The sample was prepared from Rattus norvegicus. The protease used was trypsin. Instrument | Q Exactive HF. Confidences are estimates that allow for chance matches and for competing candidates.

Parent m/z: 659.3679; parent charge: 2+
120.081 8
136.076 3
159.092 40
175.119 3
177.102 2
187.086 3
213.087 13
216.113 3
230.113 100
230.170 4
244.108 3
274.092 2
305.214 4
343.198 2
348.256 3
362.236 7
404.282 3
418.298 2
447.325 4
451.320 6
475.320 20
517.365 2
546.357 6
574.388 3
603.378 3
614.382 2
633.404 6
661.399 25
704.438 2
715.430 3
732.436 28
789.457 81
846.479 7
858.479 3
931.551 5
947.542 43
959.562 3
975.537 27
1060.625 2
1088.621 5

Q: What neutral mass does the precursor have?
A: The expression (m/z − 1.00728) × 2 evaluates to 1316.721 Da.

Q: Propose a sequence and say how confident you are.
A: (+304.21)-GLWAGWIPN
Confidence: 0.99
Other candidates: -

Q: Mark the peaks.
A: 230.113 y2+, 343.198 y3+, 362.236 b1+, 475.320 b2+, 661.399 b3+, 732.436 b4+, 789.457 b5+, 975.537 b6+, 1088.621 b7+, 213.087 y2-NH3+, 447.325 a2+, 633.404 a3+, 704.438 a4+, 947.542 a6+, 1060.625 a7+, 216.113 int(GW-CO), 244.108 int(GW), 159.092 immonium W, 305.214 cleaved tag

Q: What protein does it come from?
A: Mitochondrial uncoupling protein 4 (Slc25a27, Q9EPH5), residues 187 to 195.

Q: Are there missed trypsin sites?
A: No, none.